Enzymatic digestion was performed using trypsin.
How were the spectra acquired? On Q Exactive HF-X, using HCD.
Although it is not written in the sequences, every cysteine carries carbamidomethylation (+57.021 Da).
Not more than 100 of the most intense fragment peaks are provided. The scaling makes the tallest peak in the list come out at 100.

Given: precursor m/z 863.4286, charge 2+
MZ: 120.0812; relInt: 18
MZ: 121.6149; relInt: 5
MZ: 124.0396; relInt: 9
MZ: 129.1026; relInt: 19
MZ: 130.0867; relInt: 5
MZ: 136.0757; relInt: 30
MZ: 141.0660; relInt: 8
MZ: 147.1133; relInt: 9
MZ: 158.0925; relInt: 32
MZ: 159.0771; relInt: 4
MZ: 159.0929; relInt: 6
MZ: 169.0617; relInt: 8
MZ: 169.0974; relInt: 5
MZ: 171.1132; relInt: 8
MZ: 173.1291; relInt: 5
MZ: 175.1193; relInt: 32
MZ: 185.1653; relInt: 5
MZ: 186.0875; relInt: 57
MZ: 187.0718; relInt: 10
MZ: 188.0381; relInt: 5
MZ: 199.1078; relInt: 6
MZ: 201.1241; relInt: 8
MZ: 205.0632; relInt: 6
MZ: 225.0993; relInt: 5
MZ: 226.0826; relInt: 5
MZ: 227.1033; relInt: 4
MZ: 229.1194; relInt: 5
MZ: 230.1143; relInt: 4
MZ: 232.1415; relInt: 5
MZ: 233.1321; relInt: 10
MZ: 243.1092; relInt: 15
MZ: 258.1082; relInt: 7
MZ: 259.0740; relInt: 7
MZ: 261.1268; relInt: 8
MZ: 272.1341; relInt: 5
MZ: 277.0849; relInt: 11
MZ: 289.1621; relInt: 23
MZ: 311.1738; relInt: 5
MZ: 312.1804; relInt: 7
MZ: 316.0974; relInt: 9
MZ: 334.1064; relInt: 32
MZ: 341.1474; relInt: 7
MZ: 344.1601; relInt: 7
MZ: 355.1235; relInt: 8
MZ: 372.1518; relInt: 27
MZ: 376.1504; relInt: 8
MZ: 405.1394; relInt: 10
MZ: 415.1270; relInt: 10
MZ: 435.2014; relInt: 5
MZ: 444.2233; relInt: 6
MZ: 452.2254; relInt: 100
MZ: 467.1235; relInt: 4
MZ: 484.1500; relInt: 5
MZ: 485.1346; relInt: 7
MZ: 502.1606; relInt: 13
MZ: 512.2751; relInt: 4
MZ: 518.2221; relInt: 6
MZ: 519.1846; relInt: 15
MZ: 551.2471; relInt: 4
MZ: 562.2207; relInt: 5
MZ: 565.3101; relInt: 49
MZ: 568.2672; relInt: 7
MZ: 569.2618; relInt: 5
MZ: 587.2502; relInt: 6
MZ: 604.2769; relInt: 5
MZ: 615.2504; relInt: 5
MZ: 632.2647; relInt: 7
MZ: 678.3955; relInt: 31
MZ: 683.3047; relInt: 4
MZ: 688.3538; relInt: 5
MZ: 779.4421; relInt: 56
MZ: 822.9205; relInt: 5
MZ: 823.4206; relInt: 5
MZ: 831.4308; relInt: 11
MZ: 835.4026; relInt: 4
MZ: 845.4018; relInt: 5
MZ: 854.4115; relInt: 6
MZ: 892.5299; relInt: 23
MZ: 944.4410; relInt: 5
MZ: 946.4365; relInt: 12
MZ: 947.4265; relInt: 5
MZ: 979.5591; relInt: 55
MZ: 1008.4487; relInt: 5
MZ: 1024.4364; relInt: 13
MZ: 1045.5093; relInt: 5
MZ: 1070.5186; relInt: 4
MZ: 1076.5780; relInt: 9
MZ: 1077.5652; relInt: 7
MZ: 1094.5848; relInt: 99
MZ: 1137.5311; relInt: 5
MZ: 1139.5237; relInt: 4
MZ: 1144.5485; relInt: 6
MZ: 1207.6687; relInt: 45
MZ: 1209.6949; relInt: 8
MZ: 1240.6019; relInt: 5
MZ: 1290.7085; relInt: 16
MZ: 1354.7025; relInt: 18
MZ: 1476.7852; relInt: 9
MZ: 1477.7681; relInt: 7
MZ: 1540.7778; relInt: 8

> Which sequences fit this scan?
NAGEM[Oxidation]IDSLTLIYNR, 0.99

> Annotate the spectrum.
- 175.1193: y1
- 289.1621: y2
- 452.2254: y3
- 565.3101: y4
- 678.3955: y5
- 779.4421: y6
- 892.5299: y7
- 979.5591: y8
- 1094.5848: y9
- 1207.6687: y10
- 1354.7025: y11
- 1540.7778: y13
- 186.0875: b2
- 243.1092: b3
- 372.1518: b4
- 519.1846: b5
- 272.1341: y2-NH3
- 435.2014: y3-NH3
- 1076.5780: y9-H2O
- 1077.5652: y9-NH3
- 1290.7085: y11-CH4SO
- 169.0617: b2-NH3
- 225.0993: b3-H2O
- 226.0826: b3-NH3
- 355.1235: b4-NH3
- 502.1606: b5-NH3
- 615.2504: b6-NH3
- 683.3047: b7-CH4SO
- 158.0925: a2
- 831.4308: precursor-CH4SO²⁺
- 159.0771: int. GE-CO
- 173.1291: int. SL-CO
- 187.0718: int. GE
- 201.1241: int. SL
- 229.1194: int. ID
- 233.1321: int. M[Oxidation]I-CO
- 258.1082: int. AGE
- 259.0740: int. EM[Oxidation]-H2O
- 261.1268: int. M[Oxidation]I
- 277.0849: int. EM[Oxidation]
- 316.0974: int. GEM[Oxidation]-H2O
- 334.1064: int. GEM[Oxidation]
- 136.0757: imm. Y

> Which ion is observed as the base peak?
That's y3 at m/z 452.2254, in other words the last 3 residues (YNR), charge 1+.

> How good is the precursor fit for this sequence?
The computed m/z is 863.4274; the error is therefore +1.3 ppm.

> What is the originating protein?
ATP synthase subunit gamma, mitochondrial (Esi_0063_0125, D7G5C6), residues 267 to 281.